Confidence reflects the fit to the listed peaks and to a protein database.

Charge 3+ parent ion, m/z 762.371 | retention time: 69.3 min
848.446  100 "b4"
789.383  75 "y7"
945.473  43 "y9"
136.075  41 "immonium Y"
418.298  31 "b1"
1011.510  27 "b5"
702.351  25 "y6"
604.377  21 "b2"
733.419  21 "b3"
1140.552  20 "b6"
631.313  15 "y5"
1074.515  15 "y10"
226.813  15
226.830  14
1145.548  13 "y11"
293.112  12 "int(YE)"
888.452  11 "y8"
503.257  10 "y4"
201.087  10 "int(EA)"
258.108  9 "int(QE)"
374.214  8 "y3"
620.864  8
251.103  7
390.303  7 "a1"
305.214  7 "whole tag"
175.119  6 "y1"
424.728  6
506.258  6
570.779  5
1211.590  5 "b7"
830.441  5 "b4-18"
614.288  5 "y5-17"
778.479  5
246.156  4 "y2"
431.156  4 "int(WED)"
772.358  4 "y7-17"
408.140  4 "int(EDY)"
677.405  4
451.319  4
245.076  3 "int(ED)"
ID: (tmtpro)-IWEDYEAEGVSAQEQAR
Posterior probability: 0.99
Alternative assignments: none
Chemical formula: C93[13C]7H150N24[15N]2O35 | Calculated monoisotopic mass: 2284.0932 Da | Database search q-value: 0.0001 | From protein: 2-oxoisovalerate dehydrogenase subunit alpha (Bd0972, Q6MP90) | Location: 334-350 | Taxon: Bdellovibrio bacteriovorus

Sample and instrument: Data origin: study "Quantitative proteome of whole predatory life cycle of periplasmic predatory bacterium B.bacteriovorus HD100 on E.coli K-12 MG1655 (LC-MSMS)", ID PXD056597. The sample derives from Bdellovibrio bacteriovorus HD100. Sample details: strain: HD100 and K-12 MG1655; material: cell pellet; genotype: wild type; medium: Ca/HEPES buffer. Peptides were generated by digestion with trypsin. The instrument used was Orbitrap Fusion Lumos.